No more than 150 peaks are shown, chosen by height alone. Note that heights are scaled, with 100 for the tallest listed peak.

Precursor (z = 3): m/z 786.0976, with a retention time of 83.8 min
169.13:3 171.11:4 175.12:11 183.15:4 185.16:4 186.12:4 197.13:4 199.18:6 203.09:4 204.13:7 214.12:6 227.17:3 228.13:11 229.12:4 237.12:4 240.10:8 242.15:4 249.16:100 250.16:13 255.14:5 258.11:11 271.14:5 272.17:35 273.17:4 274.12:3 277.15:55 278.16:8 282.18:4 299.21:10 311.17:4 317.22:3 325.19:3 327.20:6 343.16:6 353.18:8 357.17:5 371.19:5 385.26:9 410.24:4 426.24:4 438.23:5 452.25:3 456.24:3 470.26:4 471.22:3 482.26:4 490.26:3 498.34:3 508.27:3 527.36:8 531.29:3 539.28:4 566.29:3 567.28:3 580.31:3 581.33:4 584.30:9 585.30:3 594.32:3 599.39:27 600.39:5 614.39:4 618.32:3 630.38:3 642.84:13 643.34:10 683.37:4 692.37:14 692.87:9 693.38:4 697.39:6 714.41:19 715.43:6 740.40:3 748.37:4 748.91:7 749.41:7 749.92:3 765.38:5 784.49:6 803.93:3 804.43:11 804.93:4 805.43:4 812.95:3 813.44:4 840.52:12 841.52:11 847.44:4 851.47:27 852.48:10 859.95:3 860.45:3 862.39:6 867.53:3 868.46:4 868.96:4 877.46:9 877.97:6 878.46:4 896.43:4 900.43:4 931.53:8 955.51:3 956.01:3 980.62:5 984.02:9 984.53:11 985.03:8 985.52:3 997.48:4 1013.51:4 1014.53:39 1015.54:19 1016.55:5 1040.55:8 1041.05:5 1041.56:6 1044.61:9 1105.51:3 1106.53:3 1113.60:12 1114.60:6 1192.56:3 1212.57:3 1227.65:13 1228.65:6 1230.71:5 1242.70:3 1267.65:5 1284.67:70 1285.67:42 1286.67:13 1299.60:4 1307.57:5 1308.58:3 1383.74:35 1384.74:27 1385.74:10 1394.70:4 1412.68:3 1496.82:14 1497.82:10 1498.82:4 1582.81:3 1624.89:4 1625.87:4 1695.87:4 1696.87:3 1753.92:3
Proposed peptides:
1. YLLGGVEQLVGNVYHDTLIPR [very strong]
Elemental formula: C108H170N28O31
Monoisotopic mass: 2355.2587 Da
Error: +5.2 ppm
Cleavages seen: 18 of 20
From protein: Eukaryotic translation initiation factor 5 (DPMN_096265, A0A9D4L8E5)
Position in protein: 329-349
Order not fixed by the main ion series: Y1-L2, G5-V6
Peak annotations:
ion	m/z
int(LG)	171.11
y(1)	175.12
int(NV-CO)	186.12
int(LL-CO)	199.18
int(NV)	214.12
int(LL)	227.17
int(LGG)	228.13
int(VE)	229.12
int(EQ-H2O)	240.10
int(QL)	242.15
a(2)	249.16
a(2) isotope	250.16
y(2)-NH3	255.14
int(EQ)	258.11
int(VGN)	271.14
y(2)	272.17
y(2) isotope	273.17
b(2)	277.15
b(2) isotope	278.16
int(LGGV)	327.20
int(GGVE)	343.16
int(VEQ)	357.17
y(3)	385.26
y(7)^2	426.24
int(VEQL)	470.26
y(4)	498.34
y(5)	599.39
y(5) isotope	600.39
y(11)^2	642.84
y(11)^2 isotope	643.34
y(12)-H2O^2	683.37
y(12)^2	692.37
y(12)^2 isotope	692.87
y(12)^2 2nd isotope	693.38
y(6)-NH3	697.39
y(6)	714.41
y(13)-NH3^2	740.40
y(13)^2	748.91
y(13)^2 isotope	749.41
y(13)^2 2nd isotope	749.92
y(14)-H2O^2	803.93
y(14)-NH3^2	804.43
y(14)-NH3^2 isotope	804.93
y(14)-NH3^2 2nd isotope	805.43
y(14)^2	812.95
y(14)^2 isotope	813.44
y(7)	851.47
y(7) isotope	852.48
b(8)	860.45
y(15)-H2O^2	868.46
y(15)-H2O^2 isotope	868.96
y(15)^2	877.46
y(15)^2 isotope	877.97
y(17)^2	955.51
y(17)^2 isotope	956.01
y(18)^2	984.02
y(18)^2 isotope	984.53
y(18)^2 2nd isotope	985.03
y(8)	1014.53
y(8) isotope	1015.54
y(8) 2nd isotope	1016.55
y(19)^2	1040.55
y(19)^2 isotope	1041.05
y(19)^2 2nd isotope	1041.56
y(9)	1113.60
y(9) isotope	1114.60
y(10)	1227.65
y(10) isotope	1228.65
y(11)-NH3	1267.65
y(11)	1284.67
y(11) isotope	1285.67
y(11) 2nd isotope	1286.67
y(12)	1383.74
y(12) isotope	1384.74
y(12) 2nd isotope	1385.74
y(13)	1496.82
y(13) isotope	1497.82
y(13) 2nd isotope	1498.82
y(14)	1624.89
y(15)	1753.92
Probable co-eluting peptide: SALASVIM[Oxidation]GLSPILGK [z=2] - y(2) 204.13, y(3) 317.22, y(5) 527.36, y(6) 614.39, y(8) 784.49, y(9) 931.53, y(10) 1044.61, y(12) 1230.71

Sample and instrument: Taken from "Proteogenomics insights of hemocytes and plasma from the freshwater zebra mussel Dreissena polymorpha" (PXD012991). Organism of origin: Dreissena polymorpha. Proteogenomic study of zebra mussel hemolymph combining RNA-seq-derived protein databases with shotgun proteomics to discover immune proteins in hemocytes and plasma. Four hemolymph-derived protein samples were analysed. Protease used: trypsin. Instrument of acquisition: Q Exactive.